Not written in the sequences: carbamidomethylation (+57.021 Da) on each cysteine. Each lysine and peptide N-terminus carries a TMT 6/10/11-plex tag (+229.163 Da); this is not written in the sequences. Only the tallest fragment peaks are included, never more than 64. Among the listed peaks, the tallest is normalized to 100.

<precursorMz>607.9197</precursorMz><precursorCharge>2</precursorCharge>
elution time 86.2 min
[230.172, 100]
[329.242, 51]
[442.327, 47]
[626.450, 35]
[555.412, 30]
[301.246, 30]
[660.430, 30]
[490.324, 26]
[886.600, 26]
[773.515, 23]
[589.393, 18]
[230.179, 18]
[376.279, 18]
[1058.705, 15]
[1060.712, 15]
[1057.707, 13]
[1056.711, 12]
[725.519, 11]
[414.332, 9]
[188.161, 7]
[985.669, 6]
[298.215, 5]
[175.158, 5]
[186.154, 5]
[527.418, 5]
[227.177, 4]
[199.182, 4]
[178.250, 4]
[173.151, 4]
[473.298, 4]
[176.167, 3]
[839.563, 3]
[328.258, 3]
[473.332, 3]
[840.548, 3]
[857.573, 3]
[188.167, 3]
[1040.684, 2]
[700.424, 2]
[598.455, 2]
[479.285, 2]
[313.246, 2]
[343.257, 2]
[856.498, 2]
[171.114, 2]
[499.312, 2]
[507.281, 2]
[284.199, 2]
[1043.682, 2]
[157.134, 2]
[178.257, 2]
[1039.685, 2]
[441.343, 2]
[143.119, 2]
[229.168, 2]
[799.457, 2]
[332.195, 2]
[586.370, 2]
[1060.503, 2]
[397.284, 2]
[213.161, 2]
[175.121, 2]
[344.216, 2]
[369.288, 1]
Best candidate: VIIAVNK (99%)
Mods: only the fixed ones
Error: +7.0 ppm
Protein's organism: Desulfitobacterium hafniense
Stretches of unproven order: none
Assigned peaks:
[230.172, 100] tag ion
[329.242, 51] b(1)
[442.327, 47] b(2)
[626.450, 35] b(4)
[555.412, 30] b(3)
[301.246, 30] a(1)
[660.430, 30] y(4)
[490.324, 26] y(2)
[886.600, 26] y(6)
[773.515, 23] y(5)
[589.393, 18] y(3)
[230.179, 18] unassigned
[376.279, 18] y(1)
[1058.705, 15] unassigned
[1060.712, 15] unassigned
[1057.707, 13] unassigned
[1056.711, 12] unassigned
[725.519, 11] b(5)
[414.332, 9] a(2)
[188.161, 7] unassigned
[985.669, 6] unassigned
[298.215, 5] internal IIA
[175.158, 5] unassigned
[186.154, 5] unassigned
[527.418, 5] a(3)
[227.177, 4] internal II
[199.182, 4] internal II-CO
[178.250, 4] unassigned
[173.151, 4] unassigned
[473.298, 4] y(2)-NH3
[176.167, 3] unassigned
[839.563, 3] b(6)
[328.258, 3] unassigned
[473.332, 3] unassigned
[840.548, 3] unassigned
[857.573, 3] unassigned
[188.167, 3] unassigned
[1040.684, 2] unassigned
[700.424, 2] unassigned
[598.455, 2] a(4)
[479.285, 2] unassigned
[313.246, 2] unassigned
[343.257, 2] unassigned
[856.498, 2] unassigned
[171.114, 2] internal AV
[499.312, 2] unassigned
[507.281, 2] unassigned
[284.199, 2] internal IAV
[1043.682, 2] unassigned
[157.134, 2] unassigned
[178.257, 2] unassigned
[1039.685, 2] unassigned
[441.343, 2] unassigned
[143.119, 2] internal AV-CO
[229.168, 2] unassigned
[799.457, 2] unassigned
[332.195, 2] unassigned
[586.370, 2] unassigned
[1060.503, 2] unassigned
[397.284, 2] internal IIAV
[213.161, 2] unassigned
[175.121, 2] unassigned
[344.216, 2] unassigned
[369.288, 1] unassigned

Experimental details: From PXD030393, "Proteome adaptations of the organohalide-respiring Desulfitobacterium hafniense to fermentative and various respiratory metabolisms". Derived from Desulfitobacterium hafniense DCB-2. Experimental condition: strain: DCB-2; material: cells; extract: OFF-Gel peptide fraction; fraction: 12. The digest was prepared with trypsin. Instrument: Orbitrap Fusion Lumos, HCD.